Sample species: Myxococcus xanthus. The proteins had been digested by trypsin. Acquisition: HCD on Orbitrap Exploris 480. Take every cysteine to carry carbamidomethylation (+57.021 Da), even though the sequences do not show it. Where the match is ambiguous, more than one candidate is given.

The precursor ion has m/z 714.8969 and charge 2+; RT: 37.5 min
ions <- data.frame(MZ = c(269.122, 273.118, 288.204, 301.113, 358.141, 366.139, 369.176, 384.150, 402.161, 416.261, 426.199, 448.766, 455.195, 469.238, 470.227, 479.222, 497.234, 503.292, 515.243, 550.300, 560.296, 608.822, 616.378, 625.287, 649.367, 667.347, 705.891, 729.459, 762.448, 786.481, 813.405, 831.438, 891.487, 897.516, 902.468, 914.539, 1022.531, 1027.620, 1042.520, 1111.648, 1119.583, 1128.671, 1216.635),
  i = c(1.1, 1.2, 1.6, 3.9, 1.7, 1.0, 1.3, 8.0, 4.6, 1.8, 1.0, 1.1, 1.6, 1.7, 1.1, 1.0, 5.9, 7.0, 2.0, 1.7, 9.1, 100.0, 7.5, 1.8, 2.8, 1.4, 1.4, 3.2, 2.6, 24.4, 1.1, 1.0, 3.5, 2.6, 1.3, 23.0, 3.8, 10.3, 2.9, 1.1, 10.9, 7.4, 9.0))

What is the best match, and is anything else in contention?
DGGATLQGLLSQIR
Confidence: 0.99
Also possible: n/a

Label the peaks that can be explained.
273.118 a4+, 288.204 y2+, 301.113 b4+, 384.150 b5-H2O+, 402.161 b5+, 416.261 y3+, 448.766 y8-H2O++, 497.234 b6-H2O+, 503.292 y4+, 515.243 b6+, 616.378 y5+, 625.287 b7-H2O+, 705.891 parent-H2O++, 729.459 y6+, 786.481 y7+, 813.405 b9+, 897.516 y8-NH3+, 914.539 y8+, 1027.620 y9+, 1111.648 y10-NH3+, 1128.671 y10+

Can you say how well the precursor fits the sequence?
Calc. m/z 714.8939, error +4.2 ppm.

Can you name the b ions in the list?
b4, b5, b6 and b9.

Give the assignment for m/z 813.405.
Ion: b9+. m/z: 813.405. Corresponds to the first 9 residues (DGGATLQGL), charge 1+.